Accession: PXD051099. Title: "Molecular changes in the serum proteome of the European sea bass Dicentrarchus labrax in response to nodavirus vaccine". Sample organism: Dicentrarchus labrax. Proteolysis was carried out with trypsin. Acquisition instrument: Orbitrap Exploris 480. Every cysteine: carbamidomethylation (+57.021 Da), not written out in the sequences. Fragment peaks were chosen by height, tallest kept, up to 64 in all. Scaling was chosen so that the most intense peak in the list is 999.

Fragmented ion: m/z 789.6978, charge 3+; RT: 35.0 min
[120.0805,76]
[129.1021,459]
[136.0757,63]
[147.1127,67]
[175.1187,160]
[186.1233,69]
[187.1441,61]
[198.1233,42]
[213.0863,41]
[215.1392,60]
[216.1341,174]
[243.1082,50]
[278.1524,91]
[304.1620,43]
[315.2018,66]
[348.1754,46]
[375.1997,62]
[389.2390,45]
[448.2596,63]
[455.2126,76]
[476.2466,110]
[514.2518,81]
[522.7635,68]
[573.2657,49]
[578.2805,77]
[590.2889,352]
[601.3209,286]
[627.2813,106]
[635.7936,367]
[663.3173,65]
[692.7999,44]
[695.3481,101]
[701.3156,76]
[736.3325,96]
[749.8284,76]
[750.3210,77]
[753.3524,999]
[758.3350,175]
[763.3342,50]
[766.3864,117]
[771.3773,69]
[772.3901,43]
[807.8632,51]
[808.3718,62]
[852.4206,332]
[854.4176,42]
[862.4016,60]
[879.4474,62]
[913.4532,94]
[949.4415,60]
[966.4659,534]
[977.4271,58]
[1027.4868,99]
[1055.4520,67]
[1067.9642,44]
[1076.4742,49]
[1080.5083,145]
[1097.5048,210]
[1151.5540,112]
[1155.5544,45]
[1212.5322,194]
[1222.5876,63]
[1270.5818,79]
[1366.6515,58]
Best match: SKVNEHAFNQDMNVYNTAER
Confidence: confident, 99%
Modifications: none
Calculated mass: 2366.0710 Da
Precursor mass error: +0.3 ppm
Matched intensity: 70%
Cleavages seen: 16 of 19
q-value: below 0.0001
Protein match: Vitellogenin domain-containing protein (apobb.1, A0A8C4GX89)
Species: Dicentrarchus labrax
Residues whose order the peaks leave open: S1-K2, N4-H6
Fragment ions: 120.0805 (imm(F)); 136.0757 (imm(Y)); 175.1187 (y1); 198.1233 (b2-H2O); 216.1341 (b2); 243.1082 (NQ internal); 304.1620 (y2); 315.2018 (b3); 348.1754 (b6^2); 375.1997 (y3); 476.2466 (y4); 514.2518 (b9^2); 573.2657 (y5-NH3); 578.2805 (b10^2); 590.2889 (y5); 627.2813 (b11-NH3^2); 635.7936 (b11^2); 692.7999 (b12-NH3^2); 695.3481 (b6); 701.3156 (b12^2); 736.3325 (y6-NH3); 749.8284 (b13-NH3^2); 753.3524 (y6); 758.3350 (b13^2); 766.3864 (b7); 807.8632 (b14^2); 808.3718 (b14^2 isotope); 852.4206 (y7); 913.4532 (b8); 949.4415 (y8-NH3); 966.4659 (y8); 1027.4868 (b9); 1067.9642 (y18-NH3^2); 1076.4742 (y18^2); 1097.5048 (y9); 1155.5544 (b10); 1212.5322 (y10); 1270.5818 (b11)